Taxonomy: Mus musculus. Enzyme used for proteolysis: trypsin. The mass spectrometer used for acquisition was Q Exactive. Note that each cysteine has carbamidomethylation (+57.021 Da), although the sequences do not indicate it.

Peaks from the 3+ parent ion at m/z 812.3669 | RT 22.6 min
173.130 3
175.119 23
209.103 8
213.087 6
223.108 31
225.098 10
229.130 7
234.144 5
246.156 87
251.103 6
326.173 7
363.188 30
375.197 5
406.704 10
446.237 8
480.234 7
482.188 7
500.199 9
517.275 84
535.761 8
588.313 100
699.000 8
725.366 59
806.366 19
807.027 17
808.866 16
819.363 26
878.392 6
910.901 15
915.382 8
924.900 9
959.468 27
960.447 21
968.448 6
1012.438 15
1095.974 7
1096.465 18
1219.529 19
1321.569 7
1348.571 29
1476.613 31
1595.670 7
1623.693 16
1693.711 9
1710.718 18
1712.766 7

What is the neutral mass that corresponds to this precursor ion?
A neutral mass of 2434.079 Da follows from (m/z − 1.00728) × 3.

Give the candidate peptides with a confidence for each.
  (-17.03)-QTEGTYRPSSEEQFSHAAAEAR - 0.99

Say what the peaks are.
y6 (588.313), y2 (246.156), y5 (517.275), y7 (725.366), b13 (1476.613), y7++ (363.188), b12 (1348.571), y9 (959.468), b7 (819.363), y1 (175.119), precursor-H2O+++ (806.366), b11 (1219.529), b15 (1710.718), b14 (1623.693), y15++ (808.866), y8++ (406.704), internal SH (225.098), b5 (500.199), b15-NH3 (1693.711), y4 (446.237), internal HA (209.103), b16-H2O++ (915.382), y10-NH3++ (535.761), b5-H2O (482.188), y9++ (480.234), y2-NH3 (229.130), y16-NH3++ (878.392), y17++ (968.448), b2 (213.087), y3 (375.197)

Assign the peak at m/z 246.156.
At m/z 246.156 the ion is y2, which denotes the last 2 residues (AR), charge 1+.

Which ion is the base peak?
The peak at m/z 588.313 is the ion y6, which here means the last 6 residues (AAAEAR), charge 1+.

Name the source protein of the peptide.
Isoform 2 of Protein crumbs homolog 3 (Crb3, Q8QZT4-2), residues 81 to 102.

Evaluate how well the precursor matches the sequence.
The theoretical m/z is 812.3668, which gives an error of +0.1 ppm.